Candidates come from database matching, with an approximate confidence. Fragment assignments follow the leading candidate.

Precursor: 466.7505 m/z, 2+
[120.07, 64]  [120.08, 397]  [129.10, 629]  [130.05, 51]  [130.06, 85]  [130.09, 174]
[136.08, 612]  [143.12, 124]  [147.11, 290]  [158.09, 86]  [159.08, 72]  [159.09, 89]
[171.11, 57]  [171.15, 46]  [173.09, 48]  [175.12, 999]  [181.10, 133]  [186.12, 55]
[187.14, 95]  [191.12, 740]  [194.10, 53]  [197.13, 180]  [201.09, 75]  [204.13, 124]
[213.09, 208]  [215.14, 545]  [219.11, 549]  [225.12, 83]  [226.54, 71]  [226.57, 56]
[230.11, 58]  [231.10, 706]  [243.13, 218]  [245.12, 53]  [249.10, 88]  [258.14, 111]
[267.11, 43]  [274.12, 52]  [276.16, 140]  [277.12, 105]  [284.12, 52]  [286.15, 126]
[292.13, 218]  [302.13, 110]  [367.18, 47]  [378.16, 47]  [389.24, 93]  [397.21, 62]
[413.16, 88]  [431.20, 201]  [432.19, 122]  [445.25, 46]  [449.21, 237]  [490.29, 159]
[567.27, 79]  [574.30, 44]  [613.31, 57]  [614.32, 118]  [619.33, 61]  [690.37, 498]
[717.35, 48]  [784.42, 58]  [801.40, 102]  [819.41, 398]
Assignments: 147.11 y1 +K; 276.16 y2 +E; 389.24 y3 +L; 490.29 y4 +T; 619.33 y5 +E; 690.37 y6 +A; 819.41 y7 +E; 243.13 b2 +IE; 129.10 y1-H2O; 130.09 y1-NH3; 258.14 y2-H2O; 801.40 y7-H2O; 225.12 b2-H2O; 215.14 a2; 284.12 int AET-H2O; 302.13 int AET
Shortlist:
1) IEAETLEK: 99%
Calculated mass: 931.4862 Da | Mass error: +0.2 ppm | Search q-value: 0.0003 | Taxon: Fervidobacterium pennivorans | Measured neutral mass: 931.486 Da | Order not fixed by the main ion series: none

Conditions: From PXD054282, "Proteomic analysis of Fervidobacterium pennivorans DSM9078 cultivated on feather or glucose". Sample organism: Fervidobacterium pennivorans DSM 9078. Conditions of this sample: strain: DSM 9078; genome: CP003260. Protein cleavage by trypsin. These spectra were measured on Orbitrap Exploris 480.